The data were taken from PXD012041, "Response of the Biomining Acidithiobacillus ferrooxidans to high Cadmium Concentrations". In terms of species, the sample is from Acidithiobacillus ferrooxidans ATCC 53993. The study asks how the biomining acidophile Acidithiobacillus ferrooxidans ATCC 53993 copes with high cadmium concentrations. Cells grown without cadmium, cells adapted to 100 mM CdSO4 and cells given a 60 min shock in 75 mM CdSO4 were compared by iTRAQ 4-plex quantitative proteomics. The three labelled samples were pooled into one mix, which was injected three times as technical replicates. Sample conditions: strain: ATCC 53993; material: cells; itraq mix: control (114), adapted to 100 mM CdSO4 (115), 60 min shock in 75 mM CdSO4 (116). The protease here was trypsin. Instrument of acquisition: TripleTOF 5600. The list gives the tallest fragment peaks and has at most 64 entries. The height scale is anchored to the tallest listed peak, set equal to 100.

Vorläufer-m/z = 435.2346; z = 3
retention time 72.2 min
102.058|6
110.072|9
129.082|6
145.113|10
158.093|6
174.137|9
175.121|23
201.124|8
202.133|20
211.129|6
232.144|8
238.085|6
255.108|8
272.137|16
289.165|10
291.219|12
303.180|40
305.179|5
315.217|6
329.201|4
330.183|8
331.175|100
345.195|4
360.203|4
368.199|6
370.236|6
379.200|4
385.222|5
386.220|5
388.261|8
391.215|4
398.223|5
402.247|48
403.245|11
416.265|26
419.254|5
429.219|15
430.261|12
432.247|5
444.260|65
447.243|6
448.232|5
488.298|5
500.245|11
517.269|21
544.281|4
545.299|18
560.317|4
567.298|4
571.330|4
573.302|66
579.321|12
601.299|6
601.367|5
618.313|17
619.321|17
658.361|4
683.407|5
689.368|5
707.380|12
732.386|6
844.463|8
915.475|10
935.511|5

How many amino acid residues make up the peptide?
Its length is 10 residues.

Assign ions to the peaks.
175.12,y(1)
289.17,y(2)
402.25,y(3)
517.27,y(4)
618.31,y(5)
368.20,y(9)³⁺
202.13,b(1)
331.18,b(2)
444.26,b(3)
573.30,b(4)
158.09,y(1)-NH3
272.14,y(2)-NH3
385.22,y(3)-NH3
500.25,y(4)-NH3
601.30,y(5)-NH3
174.14,a(1)
303.18,a(2)
416.27,a(3)

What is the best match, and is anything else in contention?
1. [iTRAQ4plex]-GELEITDLNR (prob. 99%)